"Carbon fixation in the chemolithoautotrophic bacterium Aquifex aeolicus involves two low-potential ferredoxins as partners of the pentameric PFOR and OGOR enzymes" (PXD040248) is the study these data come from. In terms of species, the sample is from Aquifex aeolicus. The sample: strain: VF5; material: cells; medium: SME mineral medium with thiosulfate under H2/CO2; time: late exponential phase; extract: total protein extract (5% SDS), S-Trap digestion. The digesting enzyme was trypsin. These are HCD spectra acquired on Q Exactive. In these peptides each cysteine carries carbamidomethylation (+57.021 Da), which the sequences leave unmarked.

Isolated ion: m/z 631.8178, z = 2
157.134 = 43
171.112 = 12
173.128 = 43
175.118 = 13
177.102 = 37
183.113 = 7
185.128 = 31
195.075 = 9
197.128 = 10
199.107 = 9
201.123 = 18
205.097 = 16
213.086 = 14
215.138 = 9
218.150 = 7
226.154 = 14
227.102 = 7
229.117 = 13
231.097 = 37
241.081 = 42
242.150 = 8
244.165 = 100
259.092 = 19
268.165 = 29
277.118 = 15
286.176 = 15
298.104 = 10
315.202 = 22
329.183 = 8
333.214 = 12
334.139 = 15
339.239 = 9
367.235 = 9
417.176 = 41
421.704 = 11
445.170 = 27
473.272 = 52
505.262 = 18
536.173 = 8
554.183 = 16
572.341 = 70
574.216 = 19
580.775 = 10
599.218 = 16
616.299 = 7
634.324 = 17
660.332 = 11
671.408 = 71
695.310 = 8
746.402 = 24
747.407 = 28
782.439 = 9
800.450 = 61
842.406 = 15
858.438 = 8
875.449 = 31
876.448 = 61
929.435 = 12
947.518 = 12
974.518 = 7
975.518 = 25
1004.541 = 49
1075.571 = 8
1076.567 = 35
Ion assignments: 244.165 is y2 +PK; 315.202 is y3 +A; 473.272 is y5 +SA; 572.341 is y6 +V; 671.408 is y7 +V; 800.450 is y8 +E; 947.518 is y9 +F; 1004.541 is y10 +G; 259.092 is b2 +EE; 226.154 is y2-H2O; 782.439 is y8-H2O; 241.081 is b2-H2O; 298.104 is b3-H2O; 445.170 is b4-H2O; 574.216 is b5-H2O; 231.097 is a2; 177.102 is int. GF-CO; 201.123 is int. EV-CO; 205.097 is int. GF; 229.117 is int. EV; 277.118 is int. FE; 329.183 is int. VSAA; 334.139 is int. EGF
First choice: EEGFEVVSAAPK [0.99]
Mods: none
Chemical formula: C56H87N13O20
Calculated monoisotopic mass: 1261.6190 Da
Mass error: +1.6 ppm
Intensity explained: 51%
Taxon: Aquifex aeolicus
Probable co-eluting peptide: ALTVEIQGDSVK, charge 2, m/z 630.35; its peaks: 185.128 is b2; 286.176 is b3; 333.214 is y3; 505.262 is y5; 746.402 is y7; 875.449 is y8; 974.518 is y9